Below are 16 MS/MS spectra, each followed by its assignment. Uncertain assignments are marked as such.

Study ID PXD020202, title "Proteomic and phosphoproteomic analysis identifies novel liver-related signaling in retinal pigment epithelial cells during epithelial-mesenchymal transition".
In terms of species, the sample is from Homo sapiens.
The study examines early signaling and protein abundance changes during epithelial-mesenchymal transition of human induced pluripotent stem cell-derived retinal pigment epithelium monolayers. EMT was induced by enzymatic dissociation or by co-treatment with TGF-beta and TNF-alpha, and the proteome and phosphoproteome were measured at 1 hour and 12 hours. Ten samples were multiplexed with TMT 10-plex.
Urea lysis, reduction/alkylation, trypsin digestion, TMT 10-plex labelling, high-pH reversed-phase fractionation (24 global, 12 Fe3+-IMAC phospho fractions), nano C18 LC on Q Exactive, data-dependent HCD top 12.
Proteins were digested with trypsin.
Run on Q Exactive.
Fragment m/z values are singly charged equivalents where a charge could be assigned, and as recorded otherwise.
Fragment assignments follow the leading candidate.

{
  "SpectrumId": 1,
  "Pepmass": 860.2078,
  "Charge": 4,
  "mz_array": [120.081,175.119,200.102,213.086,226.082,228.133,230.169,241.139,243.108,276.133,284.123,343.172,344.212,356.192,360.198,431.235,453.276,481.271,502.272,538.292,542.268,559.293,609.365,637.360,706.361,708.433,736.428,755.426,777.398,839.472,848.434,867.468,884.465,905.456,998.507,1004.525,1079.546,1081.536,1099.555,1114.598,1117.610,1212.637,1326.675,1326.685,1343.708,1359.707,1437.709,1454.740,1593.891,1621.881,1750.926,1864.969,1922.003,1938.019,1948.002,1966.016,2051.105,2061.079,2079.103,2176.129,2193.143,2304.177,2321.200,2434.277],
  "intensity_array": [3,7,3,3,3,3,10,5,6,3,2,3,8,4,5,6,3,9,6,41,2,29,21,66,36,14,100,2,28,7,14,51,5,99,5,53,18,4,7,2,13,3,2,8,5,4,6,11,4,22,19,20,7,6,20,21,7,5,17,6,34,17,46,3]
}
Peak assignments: 120.081 immonium F, 175.119 y1, 200.102 GAA internal, 213.086 PD internal, 228.133 LN internal, 230.169 whole tag, 241.139 b2++, 243.108 NQ internal, 276.133 AFG internal, 284.123 PDA internal, 343.172 y3-NH3, 344.212 b1, 356.192 LNQ internal, 360.198 y3, 431.235 y4, 453.276 a2, 481.271 b2, 502.272 y5, 538.292 b3, 542.268 y6-NH3, 559.293 y6, 609.365 a4, 637.360 b4, 706.361 y7, 708.433 a5, 736.428 b5, 755.426 PDANK(+229.16) internal, 777.398 y8, 839.472 a6, 848.434 y9, 867.468 b6, 884.465 PDANK(+229.16)E internal, 905.456 y10, 1004.525 y11, 1079.546 b8, 1117.610 y12, 1359.707 y14, 1593.891 a11, 1621.881 b11, 1750.926 b12, 1864.969 b13, 1938.019 a14, 1948.002 b14-H2O, 1966.016 b14, 2051.105 a15, 2061.079 b15-H2O, 2079.103 b15, 2176.129 b16-NH3, 2193.143 b16, 2304.177 b17-NH3, 2321.200 b17, 2434.277 b18
Rank 1: (+229.16)-NHGVVMPDANK(+229.16)ENTLNQLVGAAFGAAGQR
Confidence in the match: near certain, 99%
PTMs: a TMT 6/10/11-plex tag on the N-terminus and a TMT 6/10/11-plex tag on K11
Formula: C142[13C]8H243N43[15N]2O45S
Precursor neutral mass: 3436.802 Da

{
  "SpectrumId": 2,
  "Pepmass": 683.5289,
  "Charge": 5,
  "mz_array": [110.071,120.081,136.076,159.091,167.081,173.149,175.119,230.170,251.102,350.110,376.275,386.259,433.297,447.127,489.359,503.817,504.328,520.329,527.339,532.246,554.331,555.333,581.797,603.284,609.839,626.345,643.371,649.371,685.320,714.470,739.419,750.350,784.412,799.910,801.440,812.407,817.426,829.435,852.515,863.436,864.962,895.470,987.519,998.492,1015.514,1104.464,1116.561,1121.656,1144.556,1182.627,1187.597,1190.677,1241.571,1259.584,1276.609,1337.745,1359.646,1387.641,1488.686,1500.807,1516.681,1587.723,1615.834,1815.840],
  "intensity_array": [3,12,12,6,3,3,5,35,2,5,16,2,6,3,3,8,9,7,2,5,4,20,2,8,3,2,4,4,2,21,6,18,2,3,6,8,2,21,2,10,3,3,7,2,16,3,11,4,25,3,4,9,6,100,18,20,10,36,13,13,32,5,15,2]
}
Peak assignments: 120.081 immonium F, 136.076 immonium Y, 159.091 immonium W, 230.170 whole tag, 376.275 y1, 433.297 y2, 503.817 y5++, 520.329 y3, 626.345 b4-NH3, 643.371 b4, 649.371 y4, 685.320 b10-H2O++, 801.440 a6, 812.407 b6-NH3, 829.435 b6, 864.962 y11-H3PO4++, 987.519 a7, 998.492 b7-NH3, 1015.514 b7, 1116.561 a8, 1121.656 y6, 1144.556 b8, 1190.677 y7-H3PO4, 1241.571 b9-H2O, 1259.584 b9, 1337.745 y8-H3PO4, 1359.646 a10, 1387.641 b10, 1488.686 a11, 1500.807 y9-H3PO4, 1516.681 b11, 1587.723 b12, 1615.834 y10-H3PO4, 1815.840 b14
Rank 1: (+229.16)-GRAEGEWEDQEALDYFS(+79.97)DK(+229.16)ESGK(+229.16)
Confidence in the match: near certain, 99%
PTMs: a TMT 6/10/11-plex tag on the N-terminus, phosphorylation on S17, a TMT 6/10/11-plex tag on K19 and a TMT 6/10/11-plex tag on K23
Formula: C137[13C]12H225N33[15N]3O53P
Precursor neutral mass: 3412.608 Da

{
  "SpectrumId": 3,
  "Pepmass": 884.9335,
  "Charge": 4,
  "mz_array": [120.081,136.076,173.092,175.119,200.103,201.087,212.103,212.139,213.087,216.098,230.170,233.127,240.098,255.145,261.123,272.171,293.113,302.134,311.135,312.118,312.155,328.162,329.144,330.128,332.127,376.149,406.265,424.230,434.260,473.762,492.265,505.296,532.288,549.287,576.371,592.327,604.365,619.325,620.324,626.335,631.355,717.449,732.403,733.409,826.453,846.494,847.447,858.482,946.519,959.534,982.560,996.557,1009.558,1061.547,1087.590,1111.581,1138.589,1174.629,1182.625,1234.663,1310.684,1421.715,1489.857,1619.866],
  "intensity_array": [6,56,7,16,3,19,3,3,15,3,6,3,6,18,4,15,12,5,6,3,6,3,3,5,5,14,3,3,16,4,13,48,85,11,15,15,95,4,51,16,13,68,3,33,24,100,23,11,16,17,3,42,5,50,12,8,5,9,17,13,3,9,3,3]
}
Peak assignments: 120.081 immonium F, 136.076 immonium Y, 173.092 TA internal, 175.119 y1, 200.103 AQ internal, 201.087 AE internal, 230.170 whole tag, 293.113 EY internal, 302.134 ETA internal, 311.135 EAQ-H2O internal, 312.118 AEE-H2O internal, 328.162 AQQ internal, 329.144 EAQ internal, 330.128 AEE internal, 332.127 AEM internal, 406.265 a2, 434.260 b2, 505.296 b3, 576.371 a4, 604.365 b4, 626.335 y6, 717.449 b5, 826.453 y8, 846.494 b6, 996.557 y10, 1009.558 b7, 1111.581 y11, 1138.589 b8, 1182.625 y12, 1310.684 b10, 1421.715 b11-H2O
Rank 1: (+229.16)-GFAVLEYETAEMAEEAQQQADGLSLGGSHLR
Confidence in the match: very likely, 90%
PTMs: a TMT 6/10/11-plex tag on the N-terminus
Formula: C149[13C]4H239N40[15N]O53S
Precursor neutral mass: 3535.705 Da

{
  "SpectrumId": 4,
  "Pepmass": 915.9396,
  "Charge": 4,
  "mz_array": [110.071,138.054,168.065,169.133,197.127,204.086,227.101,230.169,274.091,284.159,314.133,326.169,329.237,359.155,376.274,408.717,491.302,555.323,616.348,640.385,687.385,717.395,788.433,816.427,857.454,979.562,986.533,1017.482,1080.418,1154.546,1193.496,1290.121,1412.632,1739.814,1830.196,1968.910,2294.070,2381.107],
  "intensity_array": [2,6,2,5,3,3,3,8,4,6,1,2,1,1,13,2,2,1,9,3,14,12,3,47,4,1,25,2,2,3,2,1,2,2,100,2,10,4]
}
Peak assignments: 110.071 immonium H, 169.133 PV-CO internal, 197.127 PV internal, 227.101 PE internal, 230.169 whole tag, 284.159 PVS internal, 314.133 SPE internal, 326.169 PEV internal, 329.237 b1, 359.155 TQE internal, 376.274 y1, 491.302 y2, 616.348 b4, 687.385 b5, 717.395 y4, 788.433 a6, 816.427 b6, 857.454 y6-H3PO4, 986.533 b8, 1017.482 y7-H3PO4, 1154.546 y8-H3PO4, 1412.632 y10-H3PO4, 1739.814 y13-H3PO4, 1968.910 y15-H3PO4, 2294.070 y18-H3PO4, 2381.107 y19-H3PO4
Rank 1: (+229.16)-VSAEAEVAPVSPEVTQEVVEEHC(+57.02)AS(+79.97)PEDK(+229.16)
Confidence in the match: near certain, 99%
PTMs: a TMT 6/10/11-plex tag on the N-terminus, carbamidomethylation on C23, phosphorylation on S25 and a TMT 6/10/11-plex tag on K29
Formula: C147[13C]8H249N36[15N]2O59PS
Precursor neutral mass: 3659.729 Da

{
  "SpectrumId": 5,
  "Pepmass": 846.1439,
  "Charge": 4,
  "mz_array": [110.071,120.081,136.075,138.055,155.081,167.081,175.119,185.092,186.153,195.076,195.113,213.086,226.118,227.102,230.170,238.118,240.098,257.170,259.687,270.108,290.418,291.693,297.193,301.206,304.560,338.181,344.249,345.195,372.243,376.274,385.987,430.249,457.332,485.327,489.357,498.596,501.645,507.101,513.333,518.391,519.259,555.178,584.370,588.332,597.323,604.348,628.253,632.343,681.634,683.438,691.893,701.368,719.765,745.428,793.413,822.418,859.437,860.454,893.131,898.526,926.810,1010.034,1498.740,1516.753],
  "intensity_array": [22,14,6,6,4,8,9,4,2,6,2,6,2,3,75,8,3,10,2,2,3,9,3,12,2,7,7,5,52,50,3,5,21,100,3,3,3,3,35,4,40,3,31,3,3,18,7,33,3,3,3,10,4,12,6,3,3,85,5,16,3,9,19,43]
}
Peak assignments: 136.075 immonium Y, 175.119 y1, 230.170 whole tag, 270.108 DPG internal, 338.181 y2, 345.195 b1, 519.259 b3, 597.323 y8-H3PO4++, 604.348 a4, 628.253 PGTEQD internal, 632.343 b4, 745.428 b5, 860.454 b6
Rank 1: (+229.16)-DSSIIDPGTEQDLPS(+79.97)PENSS(+79.97)VK(+229.16)EYR
Confidence in the match: long shot, 30%
Runners-up: (+229.16)-DSSIIDPGTEQDLPS(+79.97)PENS(+79.97)SVK(+229.16)EYR - long shot, 30%; (+229.16)-DSSIIDPGT(+79.97)EQDLPSPENSS(+79.97)VK(+229.16)EYR - long shot, 10%; (+229.16)-DSSIIDPGT(+79.97)EQDLPSPENS(+79.97)SVK(+229.16)EYR - long shot, 10%; none of these - long shot, 20%
Too few site-determining ions to place the modification firmly.
Precursor neutral mass: 3380.546 Da

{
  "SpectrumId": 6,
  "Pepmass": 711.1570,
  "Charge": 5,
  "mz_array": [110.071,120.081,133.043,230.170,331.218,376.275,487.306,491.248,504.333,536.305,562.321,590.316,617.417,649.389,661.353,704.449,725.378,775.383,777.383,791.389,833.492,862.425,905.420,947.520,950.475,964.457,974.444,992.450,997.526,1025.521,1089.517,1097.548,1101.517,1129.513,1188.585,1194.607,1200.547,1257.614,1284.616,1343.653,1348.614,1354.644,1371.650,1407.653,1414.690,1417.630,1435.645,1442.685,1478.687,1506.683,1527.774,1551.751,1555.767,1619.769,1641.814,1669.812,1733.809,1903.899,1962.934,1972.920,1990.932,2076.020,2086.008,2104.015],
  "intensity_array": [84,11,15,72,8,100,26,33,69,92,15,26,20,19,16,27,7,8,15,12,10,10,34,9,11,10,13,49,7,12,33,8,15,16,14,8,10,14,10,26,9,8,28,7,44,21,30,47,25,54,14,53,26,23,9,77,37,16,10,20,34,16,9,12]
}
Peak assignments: 110.071 immonium H, 120.081 immonium F, 133.043 immonium C(cam), 230.170 whole tag, 331.218 b1, 376.275 y1, 487.306 EK(+229.16) internal, 491.248 b2, 536.305 y2, 562.321 a3, 590.316 b3, 649.389 y3, 661.353 b4, 905.420 b6, 950.475 y6, 964.457 a7, 974.444 b7-H2O, 992.450 b7, 1097.548 y7, 1101.517 a8, 1129.513 b8, 1200.547 b9, 1903.899 b13, 1962.934 a14, 1972.920 b14-H2O, 1990.932 b14, 2076.020 a15, 2086.008 b15-H2O, 2104.015 b15
Rank 1: (+229.16)-TC(+57.02)VADESHAGC(+57.02)EK(+229.16)SLHTLFGDELC(+57.02)K(+229.16)
Confidence in the match: near certain, 99%
PTMs: a TMT 6/10/11-plex tag on the N-terminus, carbamidomethylation on C2, carbamidomethylation on C11, a TMT 6/10/11-plex tag on K13, carbamidomethylation on C24 and a TMT 6/10/11-plex tag on K25
Formula: C142[13C]12H246N37[15N]3O49S3
Precursor neutral mass: 3550.749 Da

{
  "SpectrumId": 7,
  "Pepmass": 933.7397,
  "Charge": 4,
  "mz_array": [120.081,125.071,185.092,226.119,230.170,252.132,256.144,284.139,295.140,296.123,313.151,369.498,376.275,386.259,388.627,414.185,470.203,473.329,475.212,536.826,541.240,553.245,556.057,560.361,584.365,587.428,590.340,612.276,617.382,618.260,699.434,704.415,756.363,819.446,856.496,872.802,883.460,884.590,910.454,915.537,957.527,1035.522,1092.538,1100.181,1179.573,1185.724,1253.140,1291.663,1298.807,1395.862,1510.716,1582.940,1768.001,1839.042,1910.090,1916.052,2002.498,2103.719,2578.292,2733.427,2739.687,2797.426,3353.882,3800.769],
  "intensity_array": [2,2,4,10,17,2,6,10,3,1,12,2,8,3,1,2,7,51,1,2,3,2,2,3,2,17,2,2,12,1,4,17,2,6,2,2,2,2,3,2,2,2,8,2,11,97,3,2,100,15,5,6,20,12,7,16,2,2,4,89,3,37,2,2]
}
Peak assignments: 120.081 immonium F, 185.092 PS internal, 226.119 PQ internal, 230.170 whole tag, 256.144 PW-CO internal, 284.139 PW internal, 295.140 PQS-H2O internal, 313.151 PQS internal, 376.275 y1, 386.259 b3++, 470.203 PWEG internal, 473.329 y2, 541.240 PWEGA internal, 560.361 y3, 584.365 b7-H2O++, 587.428 b1, 612.276 PWEGAA internal, 617.382 y4, 704.415 y5, 819.446 y6, 884.590 b4, 1035.522 y8, 1092.538 y9, 1179.573 y10, 1185.724 b7, 1298.807 b8, 1395.862 b9, 1510.716 y13, 1768.001 b12, 1839.042 b13, 1910.090 b14
Rank 1: (+229.16)-K(+229.16)PSLVSDLPWEGAAPQSPSFSGSEDSGSPK(+229.16)
Confidence in the match: near certain, 99%
PTMs: a TMT 6/10/11-plex tag on the N-terminus, a TMT 6/10/11-plex tag on K1 and a TMT 6/10/11-plex tag on K30
Formula: C157[13C]12H262N37[15N]3O54
Precursor neutral mass: 3730.930 Da

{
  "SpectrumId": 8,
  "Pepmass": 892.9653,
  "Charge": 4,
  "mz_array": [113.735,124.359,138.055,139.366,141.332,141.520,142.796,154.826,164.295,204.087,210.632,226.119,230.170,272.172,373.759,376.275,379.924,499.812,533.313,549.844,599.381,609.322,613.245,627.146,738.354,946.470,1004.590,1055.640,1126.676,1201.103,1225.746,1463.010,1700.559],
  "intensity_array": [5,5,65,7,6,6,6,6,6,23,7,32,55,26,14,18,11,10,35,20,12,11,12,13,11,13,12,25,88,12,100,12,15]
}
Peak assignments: 230.170 whole tag, 272.172 y2, 499.812 b4++, 1055.640 b5, 1126.676 b6, 1225.746 b7
Rank 1: (+229.16)-K(+229.16)WPQGAVPQLPPSAPATSEMTTT(+79.97)PERPR
Confidence in the match: long shot, 15%
Runners-up: (+229.16)-K(+229.16)WPQGAVPQLPPSAPATS(+79.97)EMTTTPERPR - long shot, 10%; (+229.16)-K(+229.16)WPQGAVPQLPPSAPATSEMTT(+79.97)TPERPR - long shot, 10%; (+229.16)-K(+229.16)WPQGAVPQLPPS(+79.97)APATSEMTTTPERPR - long shot, 10%; none of these - toss-up, 55%
Too few site-determining ions to place the modification firmly.
Precursor neutral mass: 3567.832 Da

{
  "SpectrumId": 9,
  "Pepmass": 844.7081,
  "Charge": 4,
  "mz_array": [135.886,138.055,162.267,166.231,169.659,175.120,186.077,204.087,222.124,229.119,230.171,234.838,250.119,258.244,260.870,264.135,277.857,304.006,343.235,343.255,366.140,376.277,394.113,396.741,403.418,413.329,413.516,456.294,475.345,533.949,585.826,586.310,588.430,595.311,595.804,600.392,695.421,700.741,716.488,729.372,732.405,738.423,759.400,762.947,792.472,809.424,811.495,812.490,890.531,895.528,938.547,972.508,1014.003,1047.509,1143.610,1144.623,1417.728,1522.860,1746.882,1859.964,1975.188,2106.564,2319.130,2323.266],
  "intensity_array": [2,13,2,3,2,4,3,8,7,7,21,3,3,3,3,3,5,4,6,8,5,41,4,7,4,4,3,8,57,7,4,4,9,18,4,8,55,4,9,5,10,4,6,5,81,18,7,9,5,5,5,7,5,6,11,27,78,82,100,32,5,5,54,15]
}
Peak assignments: 229.119 DL internal, 230.171 whole tag, 376.277 y1, 475.345 y2, 586.310 b6-H2O++, 588.430 y3, 595.311 b6++, 716.488 y4, 809.424 b10++, 1417.728 b8, 1746.882 b11, 1859.964 b12, 2319.130 b16
Rank 1: (+229.16)-QEDK(+229.16)DDLDVTELTNEDLLDQLVK(+229.16)
Confidence in the match: very likely, 90%
PTMs: a TMT 6/10/11-plex tag on the N-terminus, a TMT 6/10/11-plex tag on K4 and a TMT 6/10/11-plex tag on K23
Formula: C137[13C]12H246N31[15N]3O53
Precursor neutral mass: 3374.803 Da

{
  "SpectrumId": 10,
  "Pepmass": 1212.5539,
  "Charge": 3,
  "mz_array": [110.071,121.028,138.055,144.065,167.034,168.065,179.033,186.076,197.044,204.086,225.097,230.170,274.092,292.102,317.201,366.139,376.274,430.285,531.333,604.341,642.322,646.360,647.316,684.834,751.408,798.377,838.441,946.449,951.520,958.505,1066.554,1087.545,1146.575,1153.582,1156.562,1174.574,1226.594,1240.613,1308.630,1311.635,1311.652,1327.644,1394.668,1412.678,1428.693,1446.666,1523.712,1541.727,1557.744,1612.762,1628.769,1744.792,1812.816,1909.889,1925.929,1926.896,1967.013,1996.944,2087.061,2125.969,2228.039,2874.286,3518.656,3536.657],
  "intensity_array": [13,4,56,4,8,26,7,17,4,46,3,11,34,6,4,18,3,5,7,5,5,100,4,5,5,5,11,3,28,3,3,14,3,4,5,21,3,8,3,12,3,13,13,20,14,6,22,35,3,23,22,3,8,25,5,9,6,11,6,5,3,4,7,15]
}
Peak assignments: 110.071 immonium H, 225.097 SH internal, 230.170 whole tag, 317.201 b1, 430.285 b2, 531.333 b3, 604.341 y6, 646.360 b4, 647.316 b10-H2O++, 751.408 y7, 798.377 b13-NH3++, 838.441 y8, 951.520 y9, 958.505 b7, 1066.554 y10, 1087.545 b8, 1146.575 a9, 1153.582 y11, 1156.562 b9-H2O, 1174.574 b9, 1240.613 y12, 1311.635 b10, 1327.644 y13, 1394.668 b11-H2O, 1412.678 b11, 1428.693 y14, 1446.666 y28-H3PO4++, 1523.712 b12-H2O, 1541.727 b12, 1557.744 y15, 1612.762 b13, 1628.769 y16, 1812.816 y18-H3PO4, 1909.889 b16-H3PO4, 1996.944 y20-H3PO4, 2125.969 y21-H3PO4
Rank 1: (+229.16)-SLTDPSQESHTEAIS(+79.97)DAETSSSDISFSGIATR
Confidence in the match: near certain, 99%
PTMs: a TMT 6/10/11-plex tag on the N-terminus and phosphorylation on S15
Formula: C144[13C]4H237N39[15N]O64P
Precursor neutral mass: 3634.640 Da

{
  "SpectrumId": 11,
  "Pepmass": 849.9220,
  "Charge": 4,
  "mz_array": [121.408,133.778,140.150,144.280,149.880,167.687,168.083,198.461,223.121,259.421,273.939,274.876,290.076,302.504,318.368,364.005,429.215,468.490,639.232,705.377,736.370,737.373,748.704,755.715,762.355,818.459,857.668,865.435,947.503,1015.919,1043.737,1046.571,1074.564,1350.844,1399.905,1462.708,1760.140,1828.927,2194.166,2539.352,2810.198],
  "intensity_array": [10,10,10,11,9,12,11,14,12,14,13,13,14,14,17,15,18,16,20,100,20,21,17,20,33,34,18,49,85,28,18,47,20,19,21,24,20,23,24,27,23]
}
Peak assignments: 429.215 IPM(+15.99)A internal, 705.377 b5, 736.370 y6, 818.459 b6, 947.503 b7, 1046.571 b8, 1074.564 y9
Rank 1: (+229.16)-AFADALEVIPM(+15.99)ALSENSGM(+15.99)NPIQTMTEVR
Confidence in the match: toss-up, 60%
Runners-up: none of these - toss-up, 40%
Precursor neutral mass: 3395.659 Da

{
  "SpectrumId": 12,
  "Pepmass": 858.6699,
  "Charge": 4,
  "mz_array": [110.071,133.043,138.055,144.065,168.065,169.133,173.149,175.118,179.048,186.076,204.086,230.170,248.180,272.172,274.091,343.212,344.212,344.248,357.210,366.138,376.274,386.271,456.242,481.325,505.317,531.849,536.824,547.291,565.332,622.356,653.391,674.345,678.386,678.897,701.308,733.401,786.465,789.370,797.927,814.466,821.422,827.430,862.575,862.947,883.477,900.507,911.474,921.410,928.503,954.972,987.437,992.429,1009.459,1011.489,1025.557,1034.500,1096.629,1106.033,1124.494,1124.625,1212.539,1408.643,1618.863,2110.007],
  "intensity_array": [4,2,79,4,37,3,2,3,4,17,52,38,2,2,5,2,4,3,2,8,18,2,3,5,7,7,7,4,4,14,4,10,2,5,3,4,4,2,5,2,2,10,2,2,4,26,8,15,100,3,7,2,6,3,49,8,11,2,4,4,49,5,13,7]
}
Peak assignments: 133.043 immonium C(cam), 230.170 whole tag, 357.210 b4++, 376.274 y1, 386.271 b1, 456.242 b6-NH3++, 481.325 y4++, 505.317 y2, 531.849 y5++, 653.391 y7++, 733.401 y8++, 786.465 a5, 797.927 y9++, 814.466 b5, 862.575 y3, 900.507 a6, 911.474 b6-NH3, 928.503 b6, 1011.489 y13-H3PO4++, 1025.557 b7, 1096.629 a8, 1124.625 b8
Rank 1: (+229.16)-RPTETNPVTSNS(+79.97)DEEC(+57.02)NETVK(+229.16)EK(+229.16)
Confidence in the match: toss-up, 55%
Runners-up: (+229.16)-RPTETNPVTS(+79.97)NSDEEC(+57.02)NETVK(+229.16)EK(+229.16) - long shot, 25%; (+229.16)-RPTETNPVT(+79.97)SNSDEEC(+57.02)NETVK(+229.16)EK(+229.16) - long shot, 20%
Too few site-determining ions to place the modification firmly.
Precursor neutral mass: 3430.650 Da

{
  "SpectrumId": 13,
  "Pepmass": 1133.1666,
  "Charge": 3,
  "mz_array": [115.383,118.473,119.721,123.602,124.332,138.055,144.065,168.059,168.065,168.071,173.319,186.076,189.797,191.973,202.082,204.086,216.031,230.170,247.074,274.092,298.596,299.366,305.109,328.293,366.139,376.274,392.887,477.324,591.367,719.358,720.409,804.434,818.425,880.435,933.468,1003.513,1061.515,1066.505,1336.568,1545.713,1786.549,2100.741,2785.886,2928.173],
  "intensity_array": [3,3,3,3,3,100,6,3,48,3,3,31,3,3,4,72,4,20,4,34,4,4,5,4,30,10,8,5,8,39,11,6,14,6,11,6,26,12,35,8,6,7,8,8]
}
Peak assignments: 230.170 whole tag, 376.274 y1, 477.324 y2, 591.367 y3, 719.358 b4, 720.409 y4, 818.425 b5, 880.435 y5, 1061.515 b7, 1066.505 y7, 1336.568 b9
Rank 1: (+229.16)-TC(+57.02)IDVNEC(+57.02)DLNSNIC(+57.02)M(+15.99)FGEC(+57.02)ENTK(+229.16)
Confidence in the match: very likely, 90%
PTMs: a TMT 6/10/11-plex tag on the N-terminus, carbamidomethylation on C2, carbamidomethylation on C8, carbamidomethylation on C15, oxidation on M16, carbamidomethylation on C20 and a TMT 6/10/11-plex tag on K24
Formula: C131[13C]8H223N35[15N]2O51S5
Precursor neutral mass: 3396.478 Da

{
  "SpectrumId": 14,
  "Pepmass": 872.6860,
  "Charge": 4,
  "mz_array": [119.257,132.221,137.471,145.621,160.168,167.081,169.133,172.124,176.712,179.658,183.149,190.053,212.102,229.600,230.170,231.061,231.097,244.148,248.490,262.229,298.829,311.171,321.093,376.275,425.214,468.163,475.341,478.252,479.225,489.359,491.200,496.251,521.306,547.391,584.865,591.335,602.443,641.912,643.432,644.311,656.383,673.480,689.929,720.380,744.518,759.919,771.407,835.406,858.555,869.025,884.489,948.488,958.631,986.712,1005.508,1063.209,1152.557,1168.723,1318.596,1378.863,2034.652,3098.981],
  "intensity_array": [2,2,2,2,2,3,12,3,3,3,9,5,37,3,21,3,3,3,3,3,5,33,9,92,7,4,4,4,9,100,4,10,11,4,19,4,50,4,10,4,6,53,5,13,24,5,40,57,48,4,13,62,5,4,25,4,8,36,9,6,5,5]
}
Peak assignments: 212.102 PN internal, 230.170 whole tag, 231.061 DD internal, 311.171 PNV internal, 376.275 y1, 425.214 PNVN internal, 478.252 b2, 489.359 y2, 496.251 PNVNA internal, 521.306 PLPNV internal, 584.865 y9++, 591.335 b3, 602.443 y3, 656.383 b4-CH4SO, 673.480 y4, 689.929 y11++, 720.380 b4, 744.518 y5, 771.407 b5-CH4SO, 835.406 b5, 858.555 y6, 884.489 b6-CH4SO, 948.488 b6, 1005.508 b7, 1152.557 b8, 1168.723 y9, 1318.596 b10-CH4SO, 1378.863 y11
Rank 1: (+229.16)-TM(+15.99)LEDLGM(+15.99)DDEGDDDPVPLPNVNAAILK(+229.16)
Confidence in the match: near certain, 99%
PTMs: a TMT 6/10/11-plex tag on the N-terminus, oxidation on M2, oxidation on M8 and a TMT 6/10/11-plex tag on K28
Formula: C143[13C]8H245N33[15N]2O54S2
Precursor neutral mass: 3486.715 Da

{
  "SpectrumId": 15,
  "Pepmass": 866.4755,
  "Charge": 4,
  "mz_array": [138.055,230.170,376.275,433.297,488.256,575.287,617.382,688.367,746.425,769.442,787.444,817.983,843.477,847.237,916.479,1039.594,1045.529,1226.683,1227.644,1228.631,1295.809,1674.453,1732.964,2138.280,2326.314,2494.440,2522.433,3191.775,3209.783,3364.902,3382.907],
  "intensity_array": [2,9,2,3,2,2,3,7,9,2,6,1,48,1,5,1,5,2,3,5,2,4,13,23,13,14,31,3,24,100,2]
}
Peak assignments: 230.170 whole tag, 376.275 y1, 433.297 y2, 488.256 b2, 575.287 b3, 688.367 b4, 746.425 y5, 787.444 b5, 843.477 y6, 916.479 b6, 1039.594 y8, 1045.529 b7, 1227.644 b9-H3PO4, 2138.280 y14, 2326.314 b15-H3PO4, 2522.433 b17-H3PO4
Rank 1: (+229.16)-EESLVEELS(+79.97)PASEK(+229.16)K(+229.16)PVPPSEGK(+229.16)
Confidence in the match: very likely, 90%
Runners-up: (+229.16)-EESLVEELSPAS(+79.97)EK(+229.16)K(+229.16)PVPPSEGK(+229.16) - long shot, 5%
Too few site-determining ions to place the modification firmly.
PTMs: a TMT 6/10/11-plex tag on the N-terminus, phosphorylation on S9, a TMT 6/10/11-plex tag on K14, a TMT 6/10/11-plex tag on K15 and a TMT 6/10/11-plex tag on K23
Formula: C139[13C]16H257N30[15N]4O51P
Precursor neutral mass: 3461.873 Da

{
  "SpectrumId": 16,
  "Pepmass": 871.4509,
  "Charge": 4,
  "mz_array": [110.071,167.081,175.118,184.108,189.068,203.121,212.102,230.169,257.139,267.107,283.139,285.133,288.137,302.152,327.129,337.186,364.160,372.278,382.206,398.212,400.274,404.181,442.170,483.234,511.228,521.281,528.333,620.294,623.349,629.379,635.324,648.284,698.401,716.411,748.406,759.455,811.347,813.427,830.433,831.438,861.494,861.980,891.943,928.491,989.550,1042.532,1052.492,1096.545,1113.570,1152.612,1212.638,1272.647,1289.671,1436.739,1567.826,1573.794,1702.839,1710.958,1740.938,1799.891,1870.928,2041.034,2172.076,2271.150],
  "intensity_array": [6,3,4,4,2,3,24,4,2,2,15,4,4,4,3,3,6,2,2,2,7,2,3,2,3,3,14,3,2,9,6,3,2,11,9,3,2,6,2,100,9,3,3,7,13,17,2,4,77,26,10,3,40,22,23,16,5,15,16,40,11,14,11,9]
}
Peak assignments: 110.071 immonium H, 175.118 y1, 184.108 PN-CO internal, 189.068 MG internal, 212.102 PN internal, 230.169 whole tag, 257.139 HF-CO internal, 267.107 EH internal, 283.139 PNA internal, 285.133 HF internal, 288.137 VMG internal, 302.152 MGL internal, 327.129 DPN internal, 364.160 PEH internal, 372.278 a2, 382.206 PNAV internal, 400.274 b2, 511.228 PEHF internal, 521.281 y4, 528.333 b3, 629.379 b4, 635.324 y5, 648.284 PEHFH internal, 698.401 b5-H2O, 716.411 b5, 748.406 y6, 811.347 PEHFHY internal, 813.427 b6-H2O, 831.438 b6, 861.494 y7, 891.943 y14-NH3++, 928.491 b7, 989.550 y8, 1042.532 b8, 1096.545 b9-NH3, 1113.570 b9, 1152.612 y9, 1212.638 b10, 1272.647 y10-NH3, 1289.671 y10, 1436.739 y11, 1573.794 y12, 1702.839 y13, 1799.891 y14, 1870.928 y15, 2041.034 y17, 2172.076 y18, 2271.150 y19
Rank 1: (+229.16)-GIQTSDPNAVVMGLAPEHFHYQILNQAFR
Confidence in the match: near certain, 99%
PTMs: a TMT 6/10/11-plex tag on the N-terminus
Formula: C154[13C]4H241N42[15N]O44S
Precursor neutral mass: 3481.774 Da